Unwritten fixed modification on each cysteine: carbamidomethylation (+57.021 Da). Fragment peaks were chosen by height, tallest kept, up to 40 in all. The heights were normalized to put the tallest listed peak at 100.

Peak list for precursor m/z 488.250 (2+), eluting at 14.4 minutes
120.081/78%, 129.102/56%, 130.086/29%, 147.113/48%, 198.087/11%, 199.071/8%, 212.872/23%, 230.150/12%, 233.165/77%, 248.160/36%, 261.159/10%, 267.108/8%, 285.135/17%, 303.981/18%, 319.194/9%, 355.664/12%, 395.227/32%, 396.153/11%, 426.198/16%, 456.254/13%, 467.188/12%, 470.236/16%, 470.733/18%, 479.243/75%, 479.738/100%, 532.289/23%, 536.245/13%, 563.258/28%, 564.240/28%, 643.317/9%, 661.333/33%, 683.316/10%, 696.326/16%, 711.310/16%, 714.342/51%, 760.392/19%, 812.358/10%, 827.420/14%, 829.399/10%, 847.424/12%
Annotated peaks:
mz,ion
147.113,y1 +K
248.160,y2 +T
395.227,y3 +F
532.289,y4 +H
661.333,y5 +E
760.392,y6 +V
847.424,y7 +S
829.399,b7
129.102,y1-H2O
130.086,y1-NH3
230.150,y2-H2O
643.317,y5-H2O
198.087,b2-H2O
199.071,b2-NH3
426.198,b4-H2O
563.258,b5-H2O
564.240,b5-NH3
711.310,b6-NH3
355.664,b6-H2O^2
812.358,b7-NH3
479.243,prec-H2O^2
479.738,prec-NH3^2
267.108,int(EH)
285.135,int(HF)
120.081,Imm-F
Matches:
1) QSVEHFTK (99%)
Monoisotopic mass: 974.4821 Da
Cleavages seen: 7 of 7
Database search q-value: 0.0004
Protein: eIF5-mimic protein 2 (BZW1, Q7L1Q6)
Position in protein: 224-231
Protein's organism: Homo sapiens
Observed mass: 974.485 Da
Stretches of unproven order: none

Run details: Species sampled: Homo sapiens. Experimental condition: strain: RD cell line; EV-A71 strain H; material: cells; medium: DMEM with 2% FBS; treatment: EV-A71 infection + Pien Tze Huang; dose: 20 µg/mL Pien Tze Huang; MOI 0.01; time: 24 h. Protein digestion was performed with trypsin. Spectra from Q Exactive HF, fragmentation method HCD.